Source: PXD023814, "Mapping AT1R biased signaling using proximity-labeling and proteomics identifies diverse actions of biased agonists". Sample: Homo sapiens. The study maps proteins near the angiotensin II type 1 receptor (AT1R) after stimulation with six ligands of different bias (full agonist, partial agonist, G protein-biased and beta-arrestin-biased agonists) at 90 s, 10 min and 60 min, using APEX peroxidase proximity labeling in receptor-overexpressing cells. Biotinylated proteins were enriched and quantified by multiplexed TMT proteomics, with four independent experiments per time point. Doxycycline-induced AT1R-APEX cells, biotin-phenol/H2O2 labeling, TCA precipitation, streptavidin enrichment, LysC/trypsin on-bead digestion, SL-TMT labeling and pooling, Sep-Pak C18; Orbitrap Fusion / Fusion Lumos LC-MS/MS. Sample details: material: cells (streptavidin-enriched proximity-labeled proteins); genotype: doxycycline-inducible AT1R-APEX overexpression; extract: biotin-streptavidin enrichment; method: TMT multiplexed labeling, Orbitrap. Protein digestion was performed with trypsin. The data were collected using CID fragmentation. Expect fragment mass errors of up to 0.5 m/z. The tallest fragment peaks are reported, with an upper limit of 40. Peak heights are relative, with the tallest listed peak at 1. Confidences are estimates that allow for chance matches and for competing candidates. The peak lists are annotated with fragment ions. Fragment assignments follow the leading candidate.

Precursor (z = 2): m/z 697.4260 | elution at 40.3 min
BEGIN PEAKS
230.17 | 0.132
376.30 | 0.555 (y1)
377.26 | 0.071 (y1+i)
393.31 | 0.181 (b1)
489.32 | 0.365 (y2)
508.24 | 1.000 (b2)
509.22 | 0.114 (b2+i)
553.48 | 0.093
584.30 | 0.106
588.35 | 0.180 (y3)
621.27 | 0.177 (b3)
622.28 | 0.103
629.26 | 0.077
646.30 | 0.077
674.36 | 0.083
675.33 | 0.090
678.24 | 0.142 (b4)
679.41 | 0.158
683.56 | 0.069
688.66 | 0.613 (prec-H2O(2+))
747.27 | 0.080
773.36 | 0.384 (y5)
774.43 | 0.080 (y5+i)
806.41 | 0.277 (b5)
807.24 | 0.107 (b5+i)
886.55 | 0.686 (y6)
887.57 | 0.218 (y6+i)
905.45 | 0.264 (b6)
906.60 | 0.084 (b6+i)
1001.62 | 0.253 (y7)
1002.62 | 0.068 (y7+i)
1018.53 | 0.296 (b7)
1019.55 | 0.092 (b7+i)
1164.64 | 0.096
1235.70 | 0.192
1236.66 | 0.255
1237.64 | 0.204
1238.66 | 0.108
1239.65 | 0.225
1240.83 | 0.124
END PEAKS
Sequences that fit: {"[+229.1629]-YDLGQVIK[+229.1629]": "99%"}
PTMs: a TMT 6/10/11-plex tag on the N-terminus and a TMT 6/10/11-plex tag on K8; Calculated mass: 1392.8382 Da; Precursor mass error: -0.6 ppm; Backbone bonds with an ion: 7 of 7; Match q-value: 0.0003; Residues whose order the peaks leave open: none